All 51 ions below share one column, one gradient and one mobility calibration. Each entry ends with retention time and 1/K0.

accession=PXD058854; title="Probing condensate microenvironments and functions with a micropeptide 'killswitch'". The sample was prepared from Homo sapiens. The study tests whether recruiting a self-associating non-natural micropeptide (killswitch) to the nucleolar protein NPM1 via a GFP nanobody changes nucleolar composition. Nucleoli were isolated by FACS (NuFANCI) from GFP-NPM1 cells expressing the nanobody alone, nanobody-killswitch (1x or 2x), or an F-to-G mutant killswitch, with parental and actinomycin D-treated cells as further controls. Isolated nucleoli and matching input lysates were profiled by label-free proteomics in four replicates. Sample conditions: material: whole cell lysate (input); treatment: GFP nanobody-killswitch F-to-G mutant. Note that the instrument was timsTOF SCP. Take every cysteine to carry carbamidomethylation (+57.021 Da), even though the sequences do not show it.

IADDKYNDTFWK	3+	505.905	29.5	0.788
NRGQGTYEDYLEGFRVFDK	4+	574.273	43.8	0.839
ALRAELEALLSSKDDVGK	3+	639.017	41.7	0.908
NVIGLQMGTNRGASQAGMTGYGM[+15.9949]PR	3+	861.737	37.3	1.106
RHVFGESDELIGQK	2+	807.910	23.1	1.072
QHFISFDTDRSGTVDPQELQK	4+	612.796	33.1	0.854
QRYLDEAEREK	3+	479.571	14.0	0.772
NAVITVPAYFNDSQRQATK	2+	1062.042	36.8	1.320
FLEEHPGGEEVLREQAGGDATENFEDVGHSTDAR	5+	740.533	33.0	1.026
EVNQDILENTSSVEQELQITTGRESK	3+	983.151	44.8	1.130
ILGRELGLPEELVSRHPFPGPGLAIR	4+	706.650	48.5	0.919
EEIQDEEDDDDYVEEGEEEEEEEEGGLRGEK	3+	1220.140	32.8	1.081
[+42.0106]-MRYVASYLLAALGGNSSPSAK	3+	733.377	63.8	1.020
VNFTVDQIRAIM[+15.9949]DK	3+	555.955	45.1	0.815
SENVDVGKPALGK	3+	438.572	18.4	0.828
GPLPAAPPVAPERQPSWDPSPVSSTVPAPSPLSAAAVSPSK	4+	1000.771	47.0	1.126
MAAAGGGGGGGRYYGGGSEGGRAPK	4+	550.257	13.0	0.896
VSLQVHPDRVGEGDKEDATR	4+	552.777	19.0	0.877
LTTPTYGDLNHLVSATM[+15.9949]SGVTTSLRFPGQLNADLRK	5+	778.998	62.2	1.029
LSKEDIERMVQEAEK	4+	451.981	39.6	0.774
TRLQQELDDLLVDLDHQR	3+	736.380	54.4	0.963
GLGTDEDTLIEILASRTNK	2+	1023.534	50.6	1.269
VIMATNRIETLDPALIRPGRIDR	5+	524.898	40.1	0.863
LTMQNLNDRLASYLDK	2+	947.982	43.3	1.177
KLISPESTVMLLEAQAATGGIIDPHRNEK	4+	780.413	50.7	0.975
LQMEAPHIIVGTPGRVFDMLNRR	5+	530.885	47.7	0.838
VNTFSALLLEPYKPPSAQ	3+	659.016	51.6	0.956
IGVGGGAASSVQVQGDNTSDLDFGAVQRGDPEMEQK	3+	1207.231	38.3	1.148
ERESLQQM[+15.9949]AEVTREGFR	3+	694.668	33.5	0.927
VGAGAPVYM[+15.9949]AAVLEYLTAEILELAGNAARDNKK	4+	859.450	64.0	1.078
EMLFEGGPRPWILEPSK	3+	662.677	48.2	0.874
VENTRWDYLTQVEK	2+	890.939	33.8	1.106
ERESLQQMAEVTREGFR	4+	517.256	33.4	0.823
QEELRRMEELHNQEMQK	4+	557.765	20.2	0.846
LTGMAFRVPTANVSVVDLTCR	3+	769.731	47.9	0.915
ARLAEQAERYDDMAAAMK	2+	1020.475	28.2	1.185
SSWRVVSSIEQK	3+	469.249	26.9	0.751
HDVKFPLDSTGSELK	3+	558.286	29.5	0.852
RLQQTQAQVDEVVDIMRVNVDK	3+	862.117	43.5	1.091
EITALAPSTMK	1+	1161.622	29.0	1.428
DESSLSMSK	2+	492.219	15.2	0.821
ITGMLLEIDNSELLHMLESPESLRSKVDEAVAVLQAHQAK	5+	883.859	62.3	1.045
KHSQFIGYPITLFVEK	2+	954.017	46.3	1.143
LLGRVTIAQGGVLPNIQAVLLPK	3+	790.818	56.8	0.967
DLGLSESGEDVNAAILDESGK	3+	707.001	41.9	0.979
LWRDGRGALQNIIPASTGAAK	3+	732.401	38.8	0.899
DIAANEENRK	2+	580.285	11.1	0.904
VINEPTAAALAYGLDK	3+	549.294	41.2	0.870
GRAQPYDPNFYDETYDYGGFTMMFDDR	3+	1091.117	52.6	1.067
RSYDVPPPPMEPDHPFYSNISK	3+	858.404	35.4	0.954
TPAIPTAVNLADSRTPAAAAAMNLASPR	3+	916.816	45.4	1.016